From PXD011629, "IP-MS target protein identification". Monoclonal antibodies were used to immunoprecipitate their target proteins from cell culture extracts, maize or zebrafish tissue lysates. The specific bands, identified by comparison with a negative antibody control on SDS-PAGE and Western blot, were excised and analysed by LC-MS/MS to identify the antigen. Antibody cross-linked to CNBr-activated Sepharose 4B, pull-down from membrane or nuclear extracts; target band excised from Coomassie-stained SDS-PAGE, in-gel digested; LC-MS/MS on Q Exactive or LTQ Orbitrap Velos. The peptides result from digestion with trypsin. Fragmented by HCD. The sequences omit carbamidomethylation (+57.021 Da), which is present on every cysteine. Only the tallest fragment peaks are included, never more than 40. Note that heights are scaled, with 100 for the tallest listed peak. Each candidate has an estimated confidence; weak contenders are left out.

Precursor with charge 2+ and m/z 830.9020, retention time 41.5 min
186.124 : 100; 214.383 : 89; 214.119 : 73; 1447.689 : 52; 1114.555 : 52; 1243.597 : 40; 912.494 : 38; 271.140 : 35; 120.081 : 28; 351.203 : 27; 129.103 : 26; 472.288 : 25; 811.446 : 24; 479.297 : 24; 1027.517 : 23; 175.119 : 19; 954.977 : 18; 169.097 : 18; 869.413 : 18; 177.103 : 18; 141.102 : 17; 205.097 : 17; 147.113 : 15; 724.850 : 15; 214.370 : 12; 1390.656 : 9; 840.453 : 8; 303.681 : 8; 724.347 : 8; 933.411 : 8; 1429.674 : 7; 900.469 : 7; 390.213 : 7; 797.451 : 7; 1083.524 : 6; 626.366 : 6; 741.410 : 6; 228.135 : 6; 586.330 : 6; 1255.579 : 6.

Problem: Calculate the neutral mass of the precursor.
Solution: 1659.789 Da; that is (m/z − 1.00728) times 2.

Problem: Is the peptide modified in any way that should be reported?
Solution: No modifications to list.

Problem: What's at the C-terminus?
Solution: Lysine, K.

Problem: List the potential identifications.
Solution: NVGFESDTGGAFKGFK
How sure: 99%

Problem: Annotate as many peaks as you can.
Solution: 147.11 y_1, 351.20 y_3, 479.30 y_4, 626.37 y_5, 811.45 y_8, 912.49 y_9, 1027.52 y_10, 1114.56 y_11, 1243.60 y_12, 1390.66 y_13, 1447.69 y_14, 724.35 y_14++, 214.12 b_2, 271.14 b_3, 129.10 y_1-H2O, 1429.67 y_14-H2O, 186.12 a_2, 177.10 int(GF-CO), 205.10 int(GF), 120.08 imm(F)

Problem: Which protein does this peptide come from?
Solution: Nuclear pore complex protein Nup50 (NUP50, Q9UKX7, Homo sapiens), residues 47 to 62.

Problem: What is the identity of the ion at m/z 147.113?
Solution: The ion y_1 gives the peak at m/z 147.113; it corresponds to the last residue (K), charge 1+.

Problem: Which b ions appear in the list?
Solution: b2 and b3.